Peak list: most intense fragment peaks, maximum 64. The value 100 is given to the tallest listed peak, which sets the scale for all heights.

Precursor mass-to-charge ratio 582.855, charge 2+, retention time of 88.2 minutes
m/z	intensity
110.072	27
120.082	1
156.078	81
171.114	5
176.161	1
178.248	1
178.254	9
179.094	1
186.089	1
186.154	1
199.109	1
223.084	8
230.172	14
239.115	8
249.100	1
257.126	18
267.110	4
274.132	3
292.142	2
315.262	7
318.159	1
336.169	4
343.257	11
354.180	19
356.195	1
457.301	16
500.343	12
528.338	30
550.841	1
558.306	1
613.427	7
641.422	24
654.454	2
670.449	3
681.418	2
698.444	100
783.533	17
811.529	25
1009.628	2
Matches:
1. (tmt)-INALGIPTH [99%]
PTMs: a TMT 6/10/11-plex tag on the N-terminus; Formula: C50[13C]4H90N13[15N]O14; Intensity explained: 92%; Cleavages seen: 8 of 8; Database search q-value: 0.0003; Taxon: Desulfitobacterium hafniense; Measured neutral mass: 1163.695 Da; Order taken from the database: none
Fragment annotation: 698.444: b5; 156.078: y1; 528.338: b3; 110.072: imm H; 811.529: b6; 641.422: b4; 354.180: y3; 257.126: y2; 783.533: a6; 457.301: b2; 230.172: cleaved tag; 500.343: a3; 343.257: b1; 239.115: y2-H2O; 315.262: a1; 613.427: a4; 171.114: int. LG; 336.169: y3-H2O; 670.449: a5; 1009.628: b8; 681.418: b5-NH3; 356.195: int. NALG; 199.109: int. PT; 186.089: int. NA

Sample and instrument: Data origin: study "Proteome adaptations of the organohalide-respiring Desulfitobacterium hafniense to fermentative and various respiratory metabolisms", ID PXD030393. The sample material stems from Desulfitobacterium hafniense DCB-2. Conditions of this sample: strain: DCB-2; material: cells; extract: OFF-Gel peptide fraction; fraction: 10. The proteins were cleaved with trypsin. Data were collected with HCD fragmentation on Orbitrap Fusion Lumos.